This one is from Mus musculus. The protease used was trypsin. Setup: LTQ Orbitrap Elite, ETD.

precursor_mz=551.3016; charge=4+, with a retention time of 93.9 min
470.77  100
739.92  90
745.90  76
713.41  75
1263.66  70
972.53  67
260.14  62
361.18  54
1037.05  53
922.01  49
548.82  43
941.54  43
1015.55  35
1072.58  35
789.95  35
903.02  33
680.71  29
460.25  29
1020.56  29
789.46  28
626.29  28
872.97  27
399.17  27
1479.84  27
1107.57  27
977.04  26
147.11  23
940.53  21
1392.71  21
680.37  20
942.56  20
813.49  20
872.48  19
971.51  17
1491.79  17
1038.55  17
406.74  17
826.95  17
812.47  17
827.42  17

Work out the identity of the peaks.
mz,ion
470.77,z8++
739.92,z12++
745.90,c12++
713.41,z6
1263.66,c10
972.53,c16++
260.14,z2
361.18,z3
1037.05,c17++
922.01,c15++
548.82,z9++
941.54,z8+H
789.95,z13++ M+1
903.02,z15++
680.71,z17+++ M+1
460.25,z4
789.46,z13++
626.29,c5
399.17,c3
1479.84,z12+H
1107.57,c9
147.11,y1
940.53,z8
680.37,z17+++
872.48,c14++
406.74,z7++
812.47,z7

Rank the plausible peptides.
FSM[Oxidation]VQVWPVRQVRPVTEK
Match confidence: 0.99

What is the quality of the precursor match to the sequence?
The m/z should be 551.3018 in theory, so the error is -0.3 ppm.

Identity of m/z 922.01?
m/z: 922.01 | Ion: c15++ | Description: the first 15 residues (FSMVQVWPVRQVRPV), charge 2+

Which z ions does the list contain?
z2, z3, z4, z6, z7, z8, z9, z12, z13, z15 and z17.